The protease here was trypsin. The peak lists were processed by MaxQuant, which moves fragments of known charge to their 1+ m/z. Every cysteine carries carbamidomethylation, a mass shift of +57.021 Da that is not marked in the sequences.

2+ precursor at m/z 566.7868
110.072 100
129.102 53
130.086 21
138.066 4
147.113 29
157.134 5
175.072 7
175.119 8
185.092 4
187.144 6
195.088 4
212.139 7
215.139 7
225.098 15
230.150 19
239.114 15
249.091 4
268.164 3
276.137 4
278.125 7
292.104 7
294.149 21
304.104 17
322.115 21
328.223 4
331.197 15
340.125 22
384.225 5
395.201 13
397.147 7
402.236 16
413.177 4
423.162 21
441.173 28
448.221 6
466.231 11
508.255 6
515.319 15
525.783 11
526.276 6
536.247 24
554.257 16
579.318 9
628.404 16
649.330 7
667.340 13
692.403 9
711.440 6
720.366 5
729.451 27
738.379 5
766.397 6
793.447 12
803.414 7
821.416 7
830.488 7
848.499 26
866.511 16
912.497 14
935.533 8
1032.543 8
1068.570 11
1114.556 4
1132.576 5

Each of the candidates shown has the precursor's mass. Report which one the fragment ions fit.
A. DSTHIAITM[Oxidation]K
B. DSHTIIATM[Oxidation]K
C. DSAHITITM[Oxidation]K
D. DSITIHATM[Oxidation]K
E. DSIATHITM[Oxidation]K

Option B.

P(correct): 99%
Ions assigned: 110.072 [imm H], 129.102 [y1-H2O], 147.113 [y1], 441.173 [b4], 729.451 [y7-CH4SO], 536.247 [b5-H2O], 340.125 [b3], 322.115 [b3-H2O], 423.162 [b4-H2O], 294.149 [y2], 130.086 [y1-NH3], 230.150 [y2-CH4SO], 628.404 [y6-CH4SO], 402.236 [y4-CH4SO], 866.511 [y8-CH4SO], 554.257 [b5], 515.319 [y5-CH4SO], 239.114 [internal HT], 331.197 [y3-CH4SO], 225.098 [internal SH], 912.497 [y8-H2O], 667.340 [b6], 793.447 [y7], 466.231 [y4], 579.318 [y5], 692.403 [y6], 649.330 [b6-H2O], 215.139 [internal TI], 821.416 [b8-H2O], 175.072 [a2], 448.221 [y4-H2O], 187.144 [internal TI-CO], 720.366 [b7-H2O], 738.379 [b7], 328.223 [internal TII], 276.137 [y2-H2O], 249.091 [internal TM[Oxidation]], 413.177 [a4]